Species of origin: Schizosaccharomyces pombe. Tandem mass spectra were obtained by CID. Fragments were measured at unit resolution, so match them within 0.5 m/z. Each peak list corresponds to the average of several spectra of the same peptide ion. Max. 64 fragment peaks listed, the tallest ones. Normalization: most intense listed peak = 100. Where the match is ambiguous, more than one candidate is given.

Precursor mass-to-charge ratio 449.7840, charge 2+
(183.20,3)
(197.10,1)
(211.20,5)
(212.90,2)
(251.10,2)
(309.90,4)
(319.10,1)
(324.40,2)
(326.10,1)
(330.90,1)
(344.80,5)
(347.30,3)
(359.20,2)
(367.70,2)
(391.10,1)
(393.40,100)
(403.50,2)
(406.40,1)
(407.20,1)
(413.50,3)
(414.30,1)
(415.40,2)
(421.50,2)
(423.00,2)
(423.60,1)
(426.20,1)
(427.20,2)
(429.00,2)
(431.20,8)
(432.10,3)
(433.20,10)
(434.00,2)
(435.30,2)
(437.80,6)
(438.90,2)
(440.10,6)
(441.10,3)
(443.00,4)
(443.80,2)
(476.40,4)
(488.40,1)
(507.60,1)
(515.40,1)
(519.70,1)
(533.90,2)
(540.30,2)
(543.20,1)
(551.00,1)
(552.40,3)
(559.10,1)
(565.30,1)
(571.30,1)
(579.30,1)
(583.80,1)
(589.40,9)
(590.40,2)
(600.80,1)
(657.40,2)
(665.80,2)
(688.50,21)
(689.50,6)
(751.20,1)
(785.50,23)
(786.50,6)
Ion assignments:
347.30  y3 +SLK
476.40  y4 +E
589.40  y5 +I
688.50  y6 +V
344.80  y6 2+
785.50  y7 +P
393.40  y7 2+
211.20  b2 +IP
552.40  b5 +VIE
183.20  a2
590.40  y5 13C
689.50  y6 13C
786.50  y7 13C
Shortlist:
1. IPVIESLK 99%
Modifications: none | Explained intensity: 63% | Bonds covered: 5 of 7 | Source protein: Tuberous sclerosis 2 protein homolog (tsc2, Q9UUG9) | Protein positions: 1086-1093 | Species: Schizosaccharomyces pombe